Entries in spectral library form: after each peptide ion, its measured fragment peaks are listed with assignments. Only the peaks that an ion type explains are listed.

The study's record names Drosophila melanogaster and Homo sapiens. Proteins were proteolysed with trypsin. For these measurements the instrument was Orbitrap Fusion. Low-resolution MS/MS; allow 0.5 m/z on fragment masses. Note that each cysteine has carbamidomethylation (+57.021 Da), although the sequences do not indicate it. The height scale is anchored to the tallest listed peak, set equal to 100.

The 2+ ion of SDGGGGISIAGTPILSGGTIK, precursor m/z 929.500
<peaks>
356.09 14 <b5-H2O>
413.12 39 <b6-H2O>
414.18 10 <b6-H2O isotope>
418.21 10 <y4>
431.10 19 <b6>
457.20 9 <y5-H2O>
475.19 20 <y5>
516.18 44 <a7>
526.16 34 <b7-H2O>
527.10 10 <b7-H2O isotope>
544.17 33 <b7>
562.25 33 <y6>
563.17 15 <y6 isotope>
613.19 42 <b8-H2O>
614.16 14 <b8-H2O isotope>
631.21 17 <b8>
675.29 28 <y7>
676.27 9 <y7 isotope>
726.22 16 <b9-H2O>
815.32 9 <b10>
885.45 84 <y9>
886.46 44 <y9 isotope>
920.54 11 <precursor-H2O 2+>
986.49 16 <y10>
987.44 12 <y10 isotope>
1025.50 10 <y11-H2O>
1043.47 84 <y11>
1044.47 61 <y11 isotope>
1096.55 13 <y12-H2O>
1114.52 100 <y12>
1115.56 75 <y12 isotope>
1227.63 19 <y13>
1228.61 18 <y13 isotope>
1314.65 26 <y14>
1315.65 25 <y14 isotope>
</peaks>
ID confidence: secure

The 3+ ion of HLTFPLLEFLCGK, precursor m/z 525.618
<peaks>
120.04 25 <Imm-F>
147.07 10 <y1>
187.11 5 <y2-NH3>
204.14 11 <y2>
223.08 6 <a2>
251.07 22 <b2>
298.63 20 <b5 2+>
334.17 6 <b3-H2O>
352.11 12 <b3>
364.09 58 <y3>
365.15 9 <y3 isotope>
471.18 5 <a4>
477.21 31 <y4>
478.14 6 <y4 isotope>
481.17 28 <b4-H2O or y8-H2O 2+>
499.17 100 <b4>
500.13 21 <b4 isotope>
596.21 6 <b5>
624.25 56 <y5>
625.27 12 <y5 isotope>
663.30 5 <y11 2+>
691.33 17 <b6-H2O>
709.27 54 <b6>
710.24 22 <b6 isotope>
753.21 54 <y6>
754.22 17 <y6 isotope>
822.32 8 <b7>
866.31 35 <y7>
867.31 13 <y7 isotope>
951.36 8 <b8>
</peaks>
ID confidence: secure

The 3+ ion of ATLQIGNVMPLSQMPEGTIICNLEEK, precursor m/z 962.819
<peaks>
405.28 18 <y3>
464.72 17 <b9 2+>
509.33 16 <b5-H2O>
518.32 18 <y4>
527.32 36 <b5>
632.31 27 <y5>
701.77 100 <y12 2+>
767.53 37 <y13 2+>
779.40 19 <b8-H2O>
780.37 37 <b8-NH3>
781.43 19 <b8-NH3 isotope>
792.32 75 <y6>
793.27 27 <y6 isotope>
797.40 78 <b8>
798.36 31 <b8 isotope>
905.37 99 <y7>
906.32 45 <y7 isotope>
910.40 24 <b9-H2O>
911.38 47 <b9-NH3>
912.36 24 <b9-NH3 isotope>
928.41 85 <b9>
929.36 43 <b9 isotope>
980.09 52 <y17 2+>
1018.44 37 <y8>
1019.41 19 <y8 isotope>
1045.64 17 <y18 2+>
1176.50 36 <y10>
1177.52 25 <y10 isotope>
1402.54 58 <y12>
1403.52 40 <y12 isotope>
</peaks>
ID confidence: secure

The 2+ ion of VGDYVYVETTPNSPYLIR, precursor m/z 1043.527
<peaks>
136.08 16 <Imm-Y>
175.11 15 <y1>
272.04 24 <b3>
288.20 6 <y2>
407.15 39 <a4>
417.11 7 <b4-H2O>
435.07 53 <b4>
436.10 9 <b4 isotope>
506.18 23 <a5>
516.11 12 <b5-H2O>
534.15 26 <b5>
535.12 7 <b5 isotope>
564.11 5 <y4>
661.32 17 <y5>
669.18 12 <a6>
679.17 6 <b6-H2O>
697.22 31 <b6>
698.19 6 <b6 isotope>
748.34 6 <y6>
796.26 7 <b7>
942.43 4 <y8-NH3>
959.40 100 <y8>
960.40 39 <y8 isotope>
1060.46 32 <y9>
1061.45 12 <y9 isotope>
1161.48 42 <y10>
1162.48 18 <y10 isotope>
1290.51 24 <y11>
1291.50 11 <y11 isotope>
1389.54 8 <y12>
1390.63 6 <y12 isotope>
1552.63 17 <y13>
</peaks>
ID confidence: secure

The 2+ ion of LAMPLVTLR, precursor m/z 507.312
<peaks>
157.14 18 <a2 or y1-H2O>
175.17 7 <y1>
185.16 66 <b2>
271.12 8 <y2-NH3>
316.14 2 <b3>
349.80 54 <y6 2+>
389.20 8 <y3>
415.39 13 <y7 2+>
488.29 22 <y4>
489.26 5 <y4 isotope>
601.33 17 <y5>
602.30 4 <y5 isotope>
681.31 2 <y6-NH3>
698.37 100 <y6>
699.33 36 <y6 isotope>
829.38 17 <y7>
830.37 7 <y7 isotope>
900.40 9 <y8>
</peaks>
ID confidence: secure